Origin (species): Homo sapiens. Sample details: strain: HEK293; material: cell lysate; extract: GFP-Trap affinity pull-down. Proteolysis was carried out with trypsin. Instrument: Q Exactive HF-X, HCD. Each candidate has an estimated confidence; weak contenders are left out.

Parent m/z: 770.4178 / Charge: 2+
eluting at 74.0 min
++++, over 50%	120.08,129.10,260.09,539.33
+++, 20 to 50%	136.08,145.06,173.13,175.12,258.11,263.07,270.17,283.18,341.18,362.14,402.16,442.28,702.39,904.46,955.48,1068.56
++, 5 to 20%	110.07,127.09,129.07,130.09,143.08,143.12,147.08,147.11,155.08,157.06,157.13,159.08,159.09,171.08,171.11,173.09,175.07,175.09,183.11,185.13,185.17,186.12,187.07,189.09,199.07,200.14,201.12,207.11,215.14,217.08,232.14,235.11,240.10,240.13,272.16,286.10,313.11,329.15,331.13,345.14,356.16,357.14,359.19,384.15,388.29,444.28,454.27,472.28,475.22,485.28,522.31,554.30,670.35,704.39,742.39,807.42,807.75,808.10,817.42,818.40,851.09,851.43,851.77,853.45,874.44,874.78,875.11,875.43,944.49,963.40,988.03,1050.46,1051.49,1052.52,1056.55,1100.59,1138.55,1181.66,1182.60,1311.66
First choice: SLSALIGQCIHIER (confidence 90%)
Modified residues: none
Calculated mass: 1538.8239 Da
Mass error: -1.8 ppm
Matched intensity: 15%
Cleavages seen: 6 of 13
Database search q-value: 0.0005
Observed mass: 1538.821 Da
Stretches of unproven order: S1-L2, S3-A4, G7-I10, H11-E13
Interpreted peaks: {"175.12": "y1", "554.30": "y4", "955.48": "y8", "1068.56": "y9", "1181.66": "y10", "670.35": "y12^2", "201.12": "b2", "359.19": "b4", "472.28": "b5", "183.11": "b2-H2O", "341.18": "b4-H2O", "454.27": "b5-H2O", "173.13": "a2", "444.28": "a5", "110.07": "Imm-H"}